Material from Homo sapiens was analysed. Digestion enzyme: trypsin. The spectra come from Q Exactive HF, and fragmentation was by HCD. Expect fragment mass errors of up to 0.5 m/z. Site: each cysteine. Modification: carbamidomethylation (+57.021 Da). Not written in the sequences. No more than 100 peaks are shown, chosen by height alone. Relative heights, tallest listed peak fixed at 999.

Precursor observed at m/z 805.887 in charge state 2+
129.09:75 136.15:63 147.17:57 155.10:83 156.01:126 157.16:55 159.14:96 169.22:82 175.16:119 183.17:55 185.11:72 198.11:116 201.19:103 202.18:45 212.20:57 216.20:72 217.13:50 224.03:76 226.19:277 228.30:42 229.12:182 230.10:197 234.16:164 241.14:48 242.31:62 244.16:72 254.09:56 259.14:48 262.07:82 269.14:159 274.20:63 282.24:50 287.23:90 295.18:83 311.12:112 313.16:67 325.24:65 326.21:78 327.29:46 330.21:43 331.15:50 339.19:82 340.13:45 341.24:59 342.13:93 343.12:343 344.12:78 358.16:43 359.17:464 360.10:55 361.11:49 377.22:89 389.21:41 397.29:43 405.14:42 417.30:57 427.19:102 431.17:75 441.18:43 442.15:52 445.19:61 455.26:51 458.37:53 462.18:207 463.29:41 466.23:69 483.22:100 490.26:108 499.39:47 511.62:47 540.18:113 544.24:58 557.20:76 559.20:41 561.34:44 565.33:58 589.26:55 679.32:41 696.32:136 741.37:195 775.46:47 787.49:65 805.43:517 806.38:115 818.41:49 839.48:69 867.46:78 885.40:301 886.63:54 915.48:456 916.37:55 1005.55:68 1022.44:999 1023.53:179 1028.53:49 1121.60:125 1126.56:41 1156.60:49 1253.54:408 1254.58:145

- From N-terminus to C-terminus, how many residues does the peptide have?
  It contains 13 residues.

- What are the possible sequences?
  LDNFVPNDRPTWH
Chance of being right: 99%

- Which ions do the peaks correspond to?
  156.01 -> y1; 159.14 -> W immonium; 201.19 -> a2; 229.12 -> b2; 326.21 -> b3-NH3; 342.13 -> y2; 343.12 -> b3; 462.18 -> a4; 490.26 -> b4; 540.18 -> y4; 589.26 -> b5; 679.32 -> y5-NH3; 696.32 -> y5; 915.48 -> b8; 916.37 -> b8 iso1; 1022.44 -> y8; 1023.53 -> y8 iso1; 1121.60 -> y9

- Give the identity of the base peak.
  At m/z 1022.44 the ion is y8, which denotes the last 8 residues (PNDRPTWH), charge 1+.

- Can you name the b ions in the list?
  b2, b3, b4, b5 and b8.